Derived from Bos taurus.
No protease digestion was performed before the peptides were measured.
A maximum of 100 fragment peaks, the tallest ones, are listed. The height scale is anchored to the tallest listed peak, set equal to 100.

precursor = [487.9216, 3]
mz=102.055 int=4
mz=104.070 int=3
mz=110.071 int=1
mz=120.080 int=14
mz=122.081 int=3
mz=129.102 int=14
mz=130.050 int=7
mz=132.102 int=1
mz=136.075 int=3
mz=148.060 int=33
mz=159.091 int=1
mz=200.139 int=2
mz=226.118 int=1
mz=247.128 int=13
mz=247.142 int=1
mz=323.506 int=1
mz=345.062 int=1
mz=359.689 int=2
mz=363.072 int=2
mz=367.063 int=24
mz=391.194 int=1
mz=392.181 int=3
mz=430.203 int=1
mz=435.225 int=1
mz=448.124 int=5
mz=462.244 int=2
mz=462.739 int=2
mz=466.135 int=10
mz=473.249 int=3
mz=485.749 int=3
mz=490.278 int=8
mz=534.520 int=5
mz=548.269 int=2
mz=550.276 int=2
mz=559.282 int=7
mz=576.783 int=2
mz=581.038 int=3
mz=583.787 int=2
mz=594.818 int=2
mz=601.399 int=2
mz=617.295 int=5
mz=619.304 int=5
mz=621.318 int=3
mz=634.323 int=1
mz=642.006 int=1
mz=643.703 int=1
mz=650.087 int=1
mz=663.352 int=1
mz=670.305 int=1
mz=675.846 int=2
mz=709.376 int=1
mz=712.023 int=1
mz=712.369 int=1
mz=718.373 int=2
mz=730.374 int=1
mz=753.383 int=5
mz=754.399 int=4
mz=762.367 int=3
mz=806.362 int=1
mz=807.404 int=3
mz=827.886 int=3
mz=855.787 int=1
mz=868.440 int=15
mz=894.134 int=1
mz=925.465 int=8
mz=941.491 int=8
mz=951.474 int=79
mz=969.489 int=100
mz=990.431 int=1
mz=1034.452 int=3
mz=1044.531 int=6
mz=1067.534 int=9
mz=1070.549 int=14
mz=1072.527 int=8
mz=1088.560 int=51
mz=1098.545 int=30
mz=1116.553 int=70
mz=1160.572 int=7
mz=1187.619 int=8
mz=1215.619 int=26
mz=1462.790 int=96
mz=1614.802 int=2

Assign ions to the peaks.
y1 +E = 148.06, y2 +V = 247.13, b6 = 754.40, b7 +N = 868.44, b8 +T = 969.49, b9 +F = 1116.55, b10 +V = 1215.62, y1-H2O = 130.05, b8-H2O = 951.47, b9-H2O = 1098.55, a8 = 941.49, a9 = 1088.56, internal-FV = 247.14, E immonium = 102.06, H immonium = 110.07, F immonium = 120.08

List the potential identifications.
- AIRHFENTFVVE (0.99)

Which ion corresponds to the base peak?
m/z 969.489 is identified as b8, representing the first 8 residues (AIRHFENT), charge 1+.

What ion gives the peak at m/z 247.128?
The ion y2 gives the peak at m/z 247.128; it corresponds to the last 2 residues (VE), charge 1+.

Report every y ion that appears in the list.
y1 and y2.

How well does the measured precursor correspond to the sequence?
With a calculated m/z of 487.9210, the error comes to +1.2 ppm.